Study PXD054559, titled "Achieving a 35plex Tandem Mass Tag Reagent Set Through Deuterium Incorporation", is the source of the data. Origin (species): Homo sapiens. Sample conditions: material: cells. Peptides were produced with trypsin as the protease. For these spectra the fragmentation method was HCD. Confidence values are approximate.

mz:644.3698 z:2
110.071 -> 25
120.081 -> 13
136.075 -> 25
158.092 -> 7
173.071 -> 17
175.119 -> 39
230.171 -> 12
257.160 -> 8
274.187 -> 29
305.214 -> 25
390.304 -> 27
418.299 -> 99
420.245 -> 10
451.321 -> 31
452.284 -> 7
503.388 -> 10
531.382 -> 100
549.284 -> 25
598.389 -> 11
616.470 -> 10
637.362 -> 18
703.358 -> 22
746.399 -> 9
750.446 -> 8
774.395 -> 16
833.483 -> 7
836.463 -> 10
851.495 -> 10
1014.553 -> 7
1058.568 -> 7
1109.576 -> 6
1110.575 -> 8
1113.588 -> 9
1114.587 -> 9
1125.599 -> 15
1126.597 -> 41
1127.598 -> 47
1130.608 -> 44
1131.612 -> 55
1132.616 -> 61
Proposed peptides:
* (tmtpro)-FGQLTYVR - 90%
Mods: a TMTpro tag on the N-terminus; Theoretical neutral mass: 1286.7308 Da; Mass error: -4.4 ppm; Intensity explained: 23%; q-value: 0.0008; Protein: Elongation factor G, mitochondrial (GFM1, Q96RP9); Position in protein: 365-372; Measured neutral mass: 1286.725 Da; Order taken from the database: G2-Q3
Marked peaks:
m/z 175.119: y1
m/z 274.187: y2
m/z 305.214: whole tag
m/z 136.075: immonium Y
m/z 637.362: b3
m/z 120.081: immonium F
m/z 851.495: b5
m/z 836.463: y7
m/z 257.160: y2-NH3
m/z 750.446: b4
m/z 833.483: b5-H2O
m/z 1014.553: b6
m/z 452.284: b1
m/z 158.092: y1-NH3